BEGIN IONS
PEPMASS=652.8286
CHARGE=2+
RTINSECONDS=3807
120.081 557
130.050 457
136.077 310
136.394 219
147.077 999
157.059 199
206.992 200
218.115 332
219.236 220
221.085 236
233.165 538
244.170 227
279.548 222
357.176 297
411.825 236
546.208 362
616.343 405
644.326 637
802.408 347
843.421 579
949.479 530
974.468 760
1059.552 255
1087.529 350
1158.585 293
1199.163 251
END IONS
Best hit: RVDTLEEMLAQ (prob. 0.85)
Calculated monoisotopic mass: 1303.6442 Da
Error: -1.2 ppm
Matched intensity: 41%
Protein match: Formate dehydrogenase (AO090701000046, Q2U9F8)
Order not fixed by the main ion series: R1-E7
Identified fragments: 130.050 [y1-NH3], 147.077 [y1], 218.115 [y2], 644.326 [prec-NH3 2+], 843.421 [b7], 974.468 [b8], 1158.585 [b10]

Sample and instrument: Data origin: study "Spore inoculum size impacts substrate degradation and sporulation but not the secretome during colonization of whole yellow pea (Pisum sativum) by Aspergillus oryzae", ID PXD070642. The study covers Lathyrus oleraceus and Aspergillus oryzae RIB40. Experimental condition: material: aqueous extract of colonized pea; time: 7 days; medium: whole yellow pea (solid-state fermentation). Digested with trypsin. The spectra were recorded on Orbitrap Exploris 480.